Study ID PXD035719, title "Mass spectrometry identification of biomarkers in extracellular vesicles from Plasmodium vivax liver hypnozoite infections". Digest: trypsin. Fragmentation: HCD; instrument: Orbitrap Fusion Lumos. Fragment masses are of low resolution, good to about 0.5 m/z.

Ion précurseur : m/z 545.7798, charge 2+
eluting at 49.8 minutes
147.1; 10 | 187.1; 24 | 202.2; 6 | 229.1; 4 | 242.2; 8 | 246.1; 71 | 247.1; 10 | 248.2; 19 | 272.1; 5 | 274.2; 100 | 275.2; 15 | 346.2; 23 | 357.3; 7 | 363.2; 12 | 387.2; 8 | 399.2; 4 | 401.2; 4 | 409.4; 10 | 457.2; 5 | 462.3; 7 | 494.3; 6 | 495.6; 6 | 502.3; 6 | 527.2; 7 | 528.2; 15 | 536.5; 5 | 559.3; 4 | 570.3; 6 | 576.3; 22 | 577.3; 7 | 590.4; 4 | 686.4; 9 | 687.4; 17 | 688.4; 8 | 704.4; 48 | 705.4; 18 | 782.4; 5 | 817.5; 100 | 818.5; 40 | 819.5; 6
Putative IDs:
#1 SWIQNVDTK | firm, 99%
Modifications: none
Chemical formula: C48H75N13O16
Intensity explained: 78%
Bond coverage: 8 of 8
Specificity: one end was not made by the enzyme
Order taken from the database: none
Annotation: 147.1 -> y1, 246.1 -> a2, 248.2 -> y2, 274.2 -> b2, 346.2 -> y3-NH3, 363.2 -> y3, 387.2 -> b3, 409.4 -> y7++, 462.3 -> y4, 502.3 -> y8++, 559.3 -> y5-NH3, 576.3 -> y5, 577.3 -> y5 isotope, 686.4 -> y6-H2O, 687.4 -> y6-NH3, 688.4 -> y6-NH3 isotope, 704.4 -> y6, 705.4 -> y6 isotope, 817.5 -> y7, 818.5 -> y7 isotope